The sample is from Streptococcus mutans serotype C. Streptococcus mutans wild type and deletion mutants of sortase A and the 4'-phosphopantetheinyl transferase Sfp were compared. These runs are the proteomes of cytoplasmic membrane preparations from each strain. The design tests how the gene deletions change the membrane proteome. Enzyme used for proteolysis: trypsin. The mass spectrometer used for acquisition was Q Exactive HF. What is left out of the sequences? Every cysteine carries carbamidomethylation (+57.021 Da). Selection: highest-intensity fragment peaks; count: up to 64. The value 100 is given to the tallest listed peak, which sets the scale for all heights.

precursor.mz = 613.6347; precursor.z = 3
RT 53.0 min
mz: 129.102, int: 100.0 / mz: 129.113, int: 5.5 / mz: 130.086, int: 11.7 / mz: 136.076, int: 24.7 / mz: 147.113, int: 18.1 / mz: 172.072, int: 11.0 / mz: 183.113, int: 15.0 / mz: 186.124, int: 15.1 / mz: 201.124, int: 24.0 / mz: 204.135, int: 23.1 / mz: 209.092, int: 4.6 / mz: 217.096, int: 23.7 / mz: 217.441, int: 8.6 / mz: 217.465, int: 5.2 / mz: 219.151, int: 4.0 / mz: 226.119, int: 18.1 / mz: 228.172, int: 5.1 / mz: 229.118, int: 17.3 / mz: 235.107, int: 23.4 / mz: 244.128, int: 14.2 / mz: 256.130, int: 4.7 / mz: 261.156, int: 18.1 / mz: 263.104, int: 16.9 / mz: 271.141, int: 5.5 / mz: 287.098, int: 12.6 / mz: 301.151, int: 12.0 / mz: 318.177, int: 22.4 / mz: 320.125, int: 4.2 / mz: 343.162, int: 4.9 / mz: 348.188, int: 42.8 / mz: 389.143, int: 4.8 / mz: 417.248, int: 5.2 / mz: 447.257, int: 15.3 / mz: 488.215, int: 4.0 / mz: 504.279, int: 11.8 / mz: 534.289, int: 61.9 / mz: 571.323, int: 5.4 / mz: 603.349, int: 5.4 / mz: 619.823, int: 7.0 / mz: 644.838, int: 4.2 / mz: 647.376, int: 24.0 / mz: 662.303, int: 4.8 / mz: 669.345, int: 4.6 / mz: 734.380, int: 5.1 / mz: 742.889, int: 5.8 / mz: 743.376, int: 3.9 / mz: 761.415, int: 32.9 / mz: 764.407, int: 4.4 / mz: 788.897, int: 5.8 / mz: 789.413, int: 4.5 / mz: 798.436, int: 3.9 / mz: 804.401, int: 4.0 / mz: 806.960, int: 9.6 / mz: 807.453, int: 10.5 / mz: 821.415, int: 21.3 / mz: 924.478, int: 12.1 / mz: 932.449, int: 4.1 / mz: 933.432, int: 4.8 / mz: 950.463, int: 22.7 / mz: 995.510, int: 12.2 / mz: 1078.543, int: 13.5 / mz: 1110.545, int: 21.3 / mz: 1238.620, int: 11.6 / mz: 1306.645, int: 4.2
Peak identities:
129.102,y1-H2O
235.107,a2
204.135,y2
950.463,y9
318.177,y3
821.415,y8
147.113,y1
263.104,b2
186.124,y2-H2O
1078.543,y10
287.098,int. DGN
301.151,y3-NH3
130.086,y1-NH3
788.897,y15(2+)
271.141,int. GNV
417.248,y4
343.162,int. NVE
933.432,y9-NH3
764.407,y7
1306.645,y12
644.838,y12-H2O(2+)
320.125,b3
932.449,y9-H2O
804.401,y8-NH3
Best match: FDGNVEVKEGGFE[+14.0157]VNGK
Probability correct: 0.85
Runners-up: another sequence or form (0.15)
Chemical formula: C81H123N21O28; Theoretical neutral mass: 1837.8846 Da; Mass error: -1.3 ppm; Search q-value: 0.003; Taxon: Streptococcus mutans; Neutral mass: 1837.882 Da